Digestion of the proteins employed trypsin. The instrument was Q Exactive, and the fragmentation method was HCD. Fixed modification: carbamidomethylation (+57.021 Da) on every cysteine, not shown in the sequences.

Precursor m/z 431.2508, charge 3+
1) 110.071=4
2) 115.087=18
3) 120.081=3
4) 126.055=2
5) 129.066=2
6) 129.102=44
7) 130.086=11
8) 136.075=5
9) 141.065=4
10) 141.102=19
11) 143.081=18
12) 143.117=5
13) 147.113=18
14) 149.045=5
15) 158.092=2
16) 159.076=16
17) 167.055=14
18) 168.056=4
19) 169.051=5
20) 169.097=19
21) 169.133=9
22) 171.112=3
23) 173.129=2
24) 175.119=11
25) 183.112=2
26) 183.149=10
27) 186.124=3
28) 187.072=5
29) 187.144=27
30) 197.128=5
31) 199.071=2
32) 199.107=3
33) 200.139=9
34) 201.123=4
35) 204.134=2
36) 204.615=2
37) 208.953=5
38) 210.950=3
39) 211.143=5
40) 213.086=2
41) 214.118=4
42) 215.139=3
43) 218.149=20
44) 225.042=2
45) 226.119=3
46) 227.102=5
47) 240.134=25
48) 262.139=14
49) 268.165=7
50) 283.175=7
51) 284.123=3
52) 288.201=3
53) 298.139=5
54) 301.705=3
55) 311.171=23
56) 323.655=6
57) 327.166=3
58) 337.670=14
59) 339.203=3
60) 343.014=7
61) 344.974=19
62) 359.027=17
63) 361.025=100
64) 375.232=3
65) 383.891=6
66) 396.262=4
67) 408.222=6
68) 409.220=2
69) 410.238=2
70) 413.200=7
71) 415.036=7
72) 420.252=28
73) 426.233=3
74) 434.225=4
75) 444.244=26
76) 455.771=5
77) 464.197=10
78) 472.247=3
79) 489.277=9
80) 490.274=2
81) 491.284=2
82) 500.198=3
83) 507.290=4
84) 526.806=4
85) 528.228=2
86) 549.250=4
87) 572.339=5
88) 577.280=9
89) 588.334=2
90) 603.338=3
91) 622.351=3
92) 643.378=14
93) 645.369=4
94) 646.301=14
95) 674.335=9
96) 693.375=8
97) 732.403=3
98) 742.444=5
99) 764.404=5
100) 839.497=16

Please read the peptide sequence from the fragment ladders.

Precursor m/z = 431.2508, charge = 3+, neutral mass = 1290.731 Da.

Series: y; read from: C-terminus; start: water plus a proton (19.018):
y1 147.113: +128.095 = K
y2 218.149: +71.036 = A
y4 444.244: +226.095 = a gap consistent with E + P
y5 572.339: +128.095 = K
y6 643.378: +71.039 = A
y7 742.444: +99.066 = V
y8 839.497: +97.053 = P
Step from the final y ion to the whole peptide (MH+): 452.24 = a gap of unknown composition

The b ions, taken from the N-terminus, build up from a proton (1.007):
b2 143.081: +142.074 = maybe A + A
b3 240.134: +97.053 = P
b4 311.171: +71.037 = A

Across the two ladders, b 311.171 to the complement of y 839.497: 142.08 = maybe A + A

These steps get as far as [142.074 Da]PA[142.08 Da]PVAK[226.095 Da]AK, leaving the gaps open.

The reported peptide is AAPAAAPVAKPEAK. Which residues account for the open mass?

142.074 = AA (calculated 142.074)
142.08 = AA (calculated 142.074)
226.095 = PE (calculated 226.095)
Total: 1290.730 Da calculated, 1290.731 Da from the precursor.

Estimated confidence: 0.99
Peak assignments:
  115.087 a(2)
  129.102 y(1)-H2O
  130.086 y(1)-NH3
  143.081 b(2)
  147.113 y(1)
  200.139 y(2)-H2O
  201.123 y(2)-NH3
  214.118 internal AAA
  218.149 y(2)
  240.134 b(3)
  268.165 internal APV
  283.175 a(4)
  298.139 internal PEA
  311.171 b(4)
  339.203 internal AAPV
  383.891 y(12)^3
  396.262 internal PVAK
  408.222 internal PAAAP
  420.252 y(8)^2
  426.233 y(4)-H2O
  444.244 y(4)
  455.771 y(9)^2
  491.284 y(10)^2
  507.290 internal PAAAPV
  526.806 y(11)^2
  572.339 y(5)
  622.351 internal PVAKPE
  643.378 y(6)
  742.444 y(7)
  839.497 y(8)